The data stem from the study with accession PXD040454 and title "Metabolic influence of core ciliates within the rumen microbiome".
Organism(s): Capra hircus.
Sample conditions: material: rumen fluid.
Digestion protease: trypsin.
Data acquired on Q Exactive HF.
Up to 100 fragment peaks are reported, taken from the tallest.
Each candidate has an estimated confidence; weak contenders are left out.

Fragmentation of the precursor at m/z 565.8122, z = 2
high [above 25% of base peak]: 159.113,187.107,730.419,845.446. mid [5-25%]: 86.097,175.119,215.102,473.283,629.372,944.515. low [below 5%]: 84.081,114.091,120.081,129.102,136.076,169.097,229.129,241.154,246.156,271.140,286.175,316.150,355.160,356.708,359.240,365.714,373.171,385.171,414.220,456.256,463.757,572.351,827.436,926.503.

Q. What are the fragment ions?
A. 175.119 is y1 +R, 246.156 is y2 +A, 359.240 is y3 +L, 473.283 is y4 +N, 572.351 is y5 +V, 629.372 is y6 +G, 730.419 is y7 +T, 365.714 is y7^2, 845.446 is y8 +D, 944.515 is y9 +V, 187.107 is b2 +SV, 286.175 is b3 +V, 229.129 is y2-NH3, 456.256 is y4-NH3, 356.708 is y7-H2O^2, 827.436 is y8-H2O, 414.220 is y8-H2O^2, 926.503 is y9-H2O, 463.757 is y9-H2O^2, 169.097 is b2-H2O, 159.113 is a2, 215.102 is internal VD, 271.140 is internal GVN, 316.150 is internal VDT, 373.171 is internal VDTG, 86.097 is imm. L/I

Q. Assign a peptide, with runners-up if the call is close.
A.
1) SVVDTGVNLAR - 0.99

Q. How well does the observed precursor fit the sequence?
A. Against the calculated m/z of 565.8118, the error is +0.6 ppm.

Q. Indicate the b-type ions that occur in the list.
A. b2 and b3.

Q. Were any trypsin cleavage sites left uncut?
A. Missed cleavages: none.